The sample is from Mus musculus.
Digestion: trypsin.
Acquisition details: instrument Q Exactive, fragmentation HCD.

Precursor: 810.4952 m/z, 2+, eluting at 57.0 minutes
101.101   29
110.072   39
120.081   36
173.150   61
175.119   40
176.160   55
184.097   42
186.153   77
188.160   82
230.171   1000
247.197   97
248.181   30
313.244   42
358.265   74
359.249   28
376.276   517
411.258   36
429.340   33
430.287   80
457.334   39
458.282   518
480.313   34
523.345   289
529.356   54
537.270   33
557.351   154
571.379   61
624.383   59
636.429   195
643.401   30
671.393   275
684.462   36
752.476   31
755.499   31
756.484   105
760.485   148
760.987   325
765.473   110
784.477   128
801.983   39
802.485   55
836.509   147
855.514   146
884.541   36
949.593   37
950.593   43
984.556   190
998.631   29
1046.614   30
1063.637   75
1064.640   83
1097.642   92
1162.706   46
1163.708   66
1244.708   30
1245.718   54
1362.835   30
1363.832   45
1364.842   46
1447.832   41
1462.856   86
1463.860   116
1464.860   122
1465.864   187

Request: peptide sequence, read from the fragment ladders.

The precursor ion at m/z 810.4952 carries charge 2+, so its neutral mass is 1618.976 Da.

y fragments, read from the C-terminus, starting with one water and one proton (19.018):
y1 376.276: +357.258 = K(+229.16)
y2 523.345: +147.069 = F
y3 636.429: +113.084 = L/I
y4 765.473: +129.044 = E
y5 836.509: +71.036 = A
y6 949.593: +113.084 = L/I
y7 1063.637: +114.044 = N
y8 1162.706: +99.069 = V
MH+ exceeds the last y ion by 457.28, corresponding to a gap that may be D + L/I, or E + V, after taking off the terminal +229.16 (this step gives no order)

b series | from N-terminus | start H+ (1.007):
b 458.282: +457.275 = a gap that may be D + L/I, or E + V, or M + P, after taking off the terminal +229.16 (this step gives no order)
b 557.351: +99.069 = V
b 671.393: +114.042 = N
b 784.477: +113.084 = L/I
b 855.514: +71.037 = A
b 984.556: +129.042 = E
b 1097.642: +113.086 = L/I
b 1244.708: +147.066 = F
From: last b ion; to: whole peptide (MH+ - H2O); difference: 357.26 = K(+229.16)

Partial sequence: {457.275}VNLAELFK[TMT6plex]. Any L could be I.

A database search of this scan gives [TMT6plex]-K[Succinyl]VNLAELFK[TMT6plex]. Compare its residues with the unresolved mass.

Gap 457.275 -> [TMT6plex]-K[Succinyl] (457.274)
Calculated mass 1618.970 Da; observed 1618.976 Da.

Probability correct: 90%
Interpreted peaks: intact tag = 230.171 | b1 = 458.282 | y1 = 376.276 | y2 = 523.345 | b3 = 671.393 | y3 = 636.429 | b6 = 984.556 | b2 = 557.351 | y5 = 836.509 | b5 = 855.514 | b4 = 784.477 | y4 = 765.473 | a4 = 756.484 | b7 = 1097.642 | y7+i = 1064.640 | a1 = 430.287 | y7 = 1063.637 | y1-18 = 358.265 | y8+i = 1163.708 | precursor-17^2+i = 802.485 | a2 = 529.356 | y8 = 1162.706 | y6+i = 950.593 | precursor-17^2 = 801.983 | y6 = 949.593 | Imm-F = 120.081 | b8 = 1244.708 | y7-17 = 1046.614 | a3 = 643.401 | y1-17 = 359.249